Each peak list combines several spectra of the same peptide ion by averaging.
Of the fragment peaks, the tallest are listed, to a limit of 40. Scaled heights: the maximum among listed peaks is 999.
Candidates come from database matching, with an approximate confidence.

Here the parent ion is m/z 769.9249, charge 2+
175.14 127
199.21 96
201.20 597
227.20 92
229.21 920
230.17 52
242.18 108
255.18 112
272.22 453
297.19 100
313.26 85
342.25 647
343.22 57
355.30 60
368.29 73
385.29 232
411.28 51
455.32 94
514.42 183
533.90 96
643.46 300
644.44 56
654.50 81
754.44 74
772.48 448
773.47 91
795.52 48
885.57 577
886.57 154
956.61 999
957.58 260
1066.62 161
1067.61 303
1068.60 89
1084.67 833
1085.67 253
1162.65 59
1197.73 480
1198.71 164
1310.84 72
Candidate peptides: {"DLLLQALEEELPR": "99%"}
Modified residues: none | Molecular formula: C68H115N17O23 | Share of listed intensity explained: 92% | Bonds covered: 11 of 12
Annotation:
* 956.61 = y(8)
* 229.21 = b(2)
* 1084.67 = y(9)
* 342.25 = b(3)
* 201.20 = a(2)
* 885.57 = y(7)
* 1197.73 = y(10)
* 272.22 = y(2)
* 772.48 = y(6)
* 1067.61 = y(9)-NH3
* 643.46 = y(5)
* 957.58 = y(8) iso1
* 1085.67 = y(9) iso1
* 385.29 = y(3)
* 514.42 = y(4)
* 1198.71 = y(10) iso1
* 1066.62 = y(9)-H2O
* 886.57 = y(7) iso1
* 175.14 = y(1)
* 255.18 = y(2)-NH3
* 533.90 = y(9)-H2O²⁺
* 455.32 = b(4)
* 773.47 = y(6) iso1
* 1068.60 = y(9)-NH3 iso1
* 654.50 = b(6)
* 754.44 = y(6)-H2O
* 368.29 = y(3)-NH3
* 1310.84 = y(11)
* 644.44 = y(5) iso1

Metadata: Species sampled: Zea mays. The peptide ions were fragmented by HCD. Fragments were measured at unit resolution, so match them within 0.5 m/z.